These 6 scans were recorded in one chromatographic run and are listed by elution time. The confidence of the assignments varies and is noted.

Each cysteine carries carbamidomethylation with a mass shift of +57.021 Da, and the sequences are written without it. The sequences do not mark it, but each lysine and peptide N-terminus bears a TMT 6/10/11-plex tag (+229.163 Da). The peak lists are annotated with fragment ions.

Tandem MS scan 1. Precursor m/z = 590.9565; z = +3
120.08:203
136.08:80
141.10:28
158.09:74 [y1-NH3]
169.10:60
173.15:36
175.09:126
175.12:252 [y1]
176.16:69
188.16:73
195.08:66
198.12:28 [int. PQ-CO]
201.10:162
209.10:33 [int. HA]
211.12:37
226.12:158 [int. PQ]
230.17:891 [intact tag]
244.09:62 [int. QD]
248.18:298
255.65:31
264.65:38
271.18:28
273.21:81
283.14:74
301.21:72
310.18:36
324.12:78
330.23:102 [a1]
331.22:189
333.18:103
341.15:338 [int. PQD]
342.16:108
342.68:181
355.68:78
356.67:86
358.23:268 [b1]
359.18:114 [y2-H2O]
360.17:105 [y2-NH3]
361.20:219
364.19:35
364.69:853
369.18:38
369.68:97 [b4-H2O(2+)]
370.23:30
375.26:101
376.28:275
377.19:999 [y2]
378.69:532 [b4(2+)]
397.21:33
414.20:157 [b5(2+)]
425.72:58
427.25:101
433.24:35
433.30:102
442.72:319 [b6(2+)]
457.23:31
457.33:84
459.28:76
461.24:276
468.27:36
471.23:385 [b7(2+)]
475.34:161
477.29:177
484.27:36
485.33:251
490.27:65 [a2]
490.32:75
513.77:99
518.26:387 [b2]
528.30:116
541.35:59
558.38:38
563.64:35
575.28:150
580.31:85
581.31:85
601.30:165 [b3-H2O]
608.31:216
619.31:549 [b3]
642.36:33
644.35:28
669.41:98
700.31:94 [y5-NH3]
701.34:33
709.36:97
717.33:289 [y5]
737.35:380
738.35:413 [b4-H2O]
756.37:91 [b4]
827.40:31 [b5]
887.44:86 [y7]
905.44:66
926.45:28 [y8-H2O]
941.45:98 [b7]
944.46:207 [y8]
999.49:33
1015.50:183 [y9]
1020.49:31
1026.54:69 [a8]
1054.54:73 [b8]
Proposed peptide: QCTHAGGLPQDW[Oxidation]R (confidence 0.75)
Measured neutral mass: 1769.848 Da

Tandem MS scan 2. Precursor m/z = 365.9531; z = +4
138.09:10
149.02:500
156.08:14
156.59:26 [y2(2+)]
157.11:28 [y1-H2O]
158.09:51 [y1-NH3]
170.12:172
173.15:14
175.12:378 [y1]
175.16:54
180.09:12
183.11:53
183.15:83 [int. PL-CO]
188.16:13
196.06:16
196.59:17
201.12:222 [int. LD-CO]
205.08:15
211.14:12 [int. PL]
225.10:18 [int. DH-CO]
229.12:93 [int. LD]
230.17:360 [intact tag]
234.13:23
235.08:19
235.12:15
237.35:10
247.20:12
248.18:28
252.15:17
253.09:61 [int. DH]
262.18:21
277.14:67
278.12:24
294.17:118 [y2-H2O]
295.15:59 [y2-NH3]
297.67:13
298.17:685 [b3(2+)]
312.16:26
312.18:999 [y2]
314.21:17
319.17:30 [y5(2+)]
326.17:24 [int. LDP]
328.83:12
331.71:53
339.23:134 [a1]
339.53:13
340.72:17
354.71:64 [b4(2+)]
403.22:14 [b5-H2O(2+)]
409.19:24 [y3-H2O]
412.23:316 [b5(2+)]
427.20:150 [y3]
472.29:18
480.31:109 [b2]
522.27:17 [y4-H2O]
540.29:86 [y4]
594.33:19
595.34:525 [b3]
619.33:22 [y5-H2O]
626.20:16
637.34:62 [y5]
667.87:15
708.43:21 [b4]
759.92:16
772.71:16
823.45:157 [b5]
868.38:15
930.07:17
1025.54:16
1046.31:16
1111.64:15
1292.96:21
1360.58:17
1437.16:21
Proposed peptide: HLDLDPLDHR picked at isotope +1 (confidence 0.99)
Elemental formula: C61[13C]4H103N18[15N]O19
Measured neutral mass: 1459.783 Da (M+1 peak)

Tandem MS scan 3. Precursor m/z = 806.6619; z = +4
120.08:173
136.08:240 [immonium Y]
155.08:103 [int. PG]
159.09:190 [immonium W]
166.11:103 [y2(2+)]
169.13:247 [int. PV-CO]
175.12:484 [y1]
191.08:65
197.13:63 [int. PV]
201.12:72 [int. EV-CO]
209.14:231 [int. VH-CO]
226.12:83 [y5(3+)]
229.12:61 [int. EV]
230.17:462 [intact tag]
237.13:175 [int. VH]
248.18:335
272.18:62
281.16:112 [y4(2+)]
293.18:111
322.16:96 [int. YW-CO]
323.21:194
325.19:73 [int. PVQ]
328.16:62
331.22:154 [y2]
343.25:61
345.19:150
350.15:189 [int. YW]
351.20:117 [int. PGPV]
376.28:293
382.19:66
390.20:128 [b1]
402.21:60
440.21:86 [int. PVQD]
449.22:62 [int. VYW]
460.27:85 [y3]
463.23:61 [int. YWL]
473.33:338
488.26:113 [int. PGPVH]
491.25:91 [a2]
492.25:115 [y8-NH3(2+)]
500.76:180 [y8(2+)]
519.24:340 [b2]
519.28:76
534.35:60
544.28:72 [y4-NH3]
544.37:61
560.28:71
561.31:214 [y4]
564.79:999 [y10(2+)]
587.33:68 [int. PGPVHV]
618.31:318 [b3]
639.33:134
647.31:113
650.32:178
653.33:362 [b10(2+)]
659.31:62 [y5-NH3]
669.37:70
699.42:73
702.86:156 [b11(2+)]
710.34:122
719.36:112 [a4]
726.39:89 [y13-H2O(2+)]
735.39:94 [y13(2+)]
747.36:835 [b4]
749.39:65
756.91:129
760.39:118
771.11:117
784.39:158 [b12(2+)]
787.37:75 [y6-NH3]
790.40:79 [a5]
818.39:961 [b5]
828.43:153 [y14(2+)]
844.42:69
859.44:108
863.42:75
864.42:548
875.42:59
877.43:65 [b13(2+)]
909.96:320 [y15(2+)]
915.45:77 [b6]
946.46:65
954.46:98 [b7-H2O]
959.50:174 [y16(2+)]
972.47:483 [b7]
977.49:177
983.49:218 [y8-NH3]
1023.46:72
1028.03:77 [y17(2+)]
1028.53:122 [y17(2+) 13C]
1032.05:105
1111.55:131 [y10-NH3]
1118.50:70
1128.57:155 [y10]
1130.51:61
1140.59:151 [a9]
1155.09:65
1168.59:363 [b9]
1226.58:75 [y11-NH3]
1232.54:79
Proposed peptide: CEVEAPGPVHVYWLLDGAPVQDTERR picked at isotope +1 (confidence 0.99)
Elemental formula: C140[13C]4H221N38[15N]O43S
Measured neutral mass: 3222.618 Da (M+1 peak)

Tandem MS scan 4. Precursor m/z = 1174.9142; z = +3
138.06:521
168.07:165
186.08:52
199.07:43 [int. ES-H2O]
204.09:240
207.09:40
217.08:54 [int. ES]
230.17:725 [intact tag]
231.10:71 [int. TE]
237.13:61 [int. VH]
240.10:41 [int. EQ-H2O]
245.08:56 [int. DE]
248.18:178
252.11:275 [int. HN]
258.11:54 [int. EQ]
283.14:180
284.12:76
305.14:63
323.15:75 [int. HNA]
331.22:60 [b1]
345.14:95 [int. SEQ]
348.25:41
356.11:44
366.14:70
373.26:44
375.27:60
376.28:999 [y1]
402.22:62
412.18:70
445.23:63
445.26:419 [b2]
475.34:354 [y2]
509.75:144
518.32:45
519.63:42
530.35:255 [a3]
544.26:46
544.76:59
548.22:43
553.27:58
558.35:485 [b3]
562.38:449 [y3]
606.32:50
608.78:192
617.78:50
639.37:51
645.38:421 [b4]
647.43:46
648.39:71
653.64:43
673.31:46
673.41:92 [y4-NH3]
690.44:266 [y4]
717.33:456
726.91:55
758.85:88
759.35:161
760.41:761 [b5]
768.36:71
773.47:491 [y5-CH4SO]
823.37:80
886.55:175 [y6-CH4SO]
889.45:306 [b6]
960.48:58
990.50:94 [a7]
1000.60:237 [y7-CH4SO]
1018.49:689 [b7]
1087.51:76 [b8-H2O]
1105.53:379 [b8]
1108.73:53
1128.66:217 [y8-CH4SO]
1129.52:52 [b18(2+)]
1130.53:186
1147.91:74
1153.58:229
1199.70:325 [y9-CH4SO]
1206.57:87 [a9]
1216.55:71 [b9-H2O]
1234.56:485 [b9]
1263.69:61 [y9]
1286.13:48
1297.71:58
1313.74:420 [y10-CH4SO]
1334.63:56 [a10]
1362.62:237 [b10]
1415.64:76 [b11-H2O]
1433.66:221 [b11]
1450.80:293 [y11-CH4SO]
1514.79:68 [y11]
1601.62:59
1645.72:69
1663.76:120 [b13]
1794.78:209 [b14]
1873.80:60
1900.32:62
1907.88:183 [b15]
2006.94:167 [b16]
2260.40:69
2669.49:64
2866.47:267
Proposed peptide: TNISDEESEQATEMLVHNAQNLM[Oxidation]QSVK picked at isotope +2 (confidence 0.98)
Elemental formula: C140[13C]8H244N38[15N]2O54S2
Measured neutral mass: 3521.721 Da (M+2 peak)

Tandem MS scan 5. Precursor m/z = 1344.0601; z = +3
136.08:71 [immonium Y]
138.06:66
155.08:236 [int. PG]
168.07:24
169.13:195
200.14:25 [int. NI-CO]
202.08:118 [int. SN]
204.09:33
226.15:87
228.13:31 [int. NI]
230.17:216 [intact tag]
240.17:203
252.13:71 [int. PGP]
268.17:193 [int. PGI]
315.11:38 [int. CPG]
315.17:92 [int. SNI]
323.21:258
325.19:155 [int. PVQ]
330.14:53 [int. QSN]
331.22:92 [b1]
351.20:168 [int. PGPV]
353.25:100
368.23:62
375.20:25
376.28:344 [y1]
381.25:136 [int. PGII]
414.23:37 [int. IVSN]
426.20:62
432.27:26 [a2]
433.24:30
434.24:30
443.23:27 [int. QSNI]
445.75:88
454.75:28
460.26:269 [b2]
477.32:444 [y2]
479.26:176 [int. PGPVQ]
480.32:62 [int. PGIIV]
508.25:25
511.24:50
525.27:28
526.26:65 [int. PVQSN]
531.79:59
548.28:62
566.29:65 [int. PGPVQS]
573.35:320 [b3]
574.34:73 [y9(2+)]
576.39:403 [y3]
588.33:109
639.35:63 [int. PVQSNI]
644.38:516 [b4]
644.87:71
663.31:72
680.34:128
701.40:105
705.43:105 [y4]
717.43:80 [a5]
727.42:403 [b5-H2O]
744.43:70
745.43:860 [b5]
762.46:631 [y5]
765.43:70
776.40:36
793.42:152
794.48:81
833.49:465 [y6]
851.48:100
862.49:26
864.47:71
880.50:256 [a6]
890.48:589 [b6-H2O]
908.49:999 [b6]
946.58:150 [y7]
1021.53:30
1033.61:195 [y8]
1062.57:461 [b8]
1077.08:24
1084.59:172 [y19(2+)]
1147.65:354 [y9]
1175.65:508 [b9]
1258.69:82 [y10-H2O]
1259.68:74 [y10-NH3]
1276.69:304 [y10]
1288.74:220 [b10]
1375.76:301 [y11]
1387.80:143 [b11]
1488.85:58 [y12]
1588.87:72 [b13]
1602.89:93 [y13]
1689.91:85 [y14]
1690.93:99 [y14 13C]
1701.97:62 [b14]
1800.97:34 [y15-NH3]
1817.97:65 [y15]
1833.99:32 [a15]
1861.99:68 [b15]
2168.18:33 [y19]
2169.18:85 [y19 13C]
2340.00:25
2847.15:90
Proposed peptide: TELATYPGIIVSNICPGPVQSNIVENSLAGEVTK picked at isotope +1 (confidence 0.99)
Elemental formula: C172[13C]8H296N42[15N]2O57S
Measured neutral mass: 4029.158 Da (M+1 peak)

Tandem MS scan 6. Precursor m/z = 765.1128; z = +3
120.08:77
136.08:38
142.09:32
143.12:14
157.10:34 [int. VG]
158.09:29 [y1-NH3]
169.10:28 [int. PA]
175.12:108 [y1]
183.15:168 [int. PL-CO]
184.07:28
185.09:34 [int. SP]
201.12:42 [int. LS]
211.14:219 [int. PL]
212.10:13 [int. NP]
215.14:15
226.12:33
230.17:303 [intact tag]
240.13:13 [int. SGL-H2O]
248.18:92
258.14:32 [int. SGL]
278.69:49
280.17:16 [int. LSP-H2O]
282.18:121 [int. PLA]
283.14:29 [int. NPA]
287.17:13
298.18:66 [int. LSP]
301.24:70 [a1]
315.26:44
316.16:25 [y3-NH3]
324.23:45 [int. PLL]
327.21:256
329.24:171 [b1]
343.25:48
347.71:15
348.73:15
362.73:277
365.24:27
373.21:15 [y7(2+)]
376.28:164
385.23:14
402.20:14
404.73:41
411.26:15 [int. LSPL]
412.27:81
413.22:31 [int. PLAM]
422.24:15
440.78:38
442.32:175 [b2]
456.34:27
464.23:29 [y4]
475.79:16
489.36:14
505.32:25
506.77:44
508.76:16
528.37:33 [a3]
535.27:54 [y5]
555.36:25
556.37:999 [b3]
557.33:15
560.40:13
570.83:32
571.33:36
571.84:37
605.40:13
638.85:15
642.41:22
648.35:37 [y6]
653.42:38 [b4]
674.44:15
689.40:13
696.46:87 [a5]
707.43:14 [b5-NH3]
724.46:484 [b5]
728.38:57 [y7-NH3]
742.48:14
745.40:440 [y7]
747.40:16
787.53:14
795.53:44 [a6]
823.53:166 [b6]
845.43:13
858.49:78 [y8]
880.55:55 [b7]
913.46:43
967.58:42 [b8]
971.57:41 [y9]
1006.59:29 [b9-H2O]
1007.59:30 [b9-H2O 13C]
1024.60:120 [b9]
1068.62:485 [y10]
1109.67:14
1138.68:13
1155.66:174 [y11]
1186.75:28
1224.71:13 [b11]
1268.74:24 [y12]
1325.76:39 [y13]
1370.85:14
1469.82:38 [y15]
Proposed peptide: VINPAVGSGLSPLLPLAMSAR picked at isotope +1 (confidence 0.99)
Elemental formula: C100[13C]4H179N26[15N]O28S
Measured neutral mass: 2292.317 Da (M+1 peak)

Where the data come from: The sample was obtained from Homo sapiens. Proteogenomic study of lung adenocarcinoma in never-smokers lacking EGFR and ALK alterations, integrating genome, transcriptome and TMT-based proteome and phosphoproteome of tumors and adjacent normal tissue. Tumors were classified into proliferation, immune, angiogenesis and metabolism subgroups with distinct outcomes. Each run is one high-pH fraction of a TMT 10-plex set mixing several patients' samples. Experimental condition: material: lung tissue; clinical group: never-smoker lung adenocarcinoma without EGFR or ALK alteration; extract: tryptic peptides, high-pH reversed-phase fraction, global proteome; fraction: 4. Digestion of the proteins employed trypsin. The fragmentation method was HCD, and the measurements were made on Q Exactive.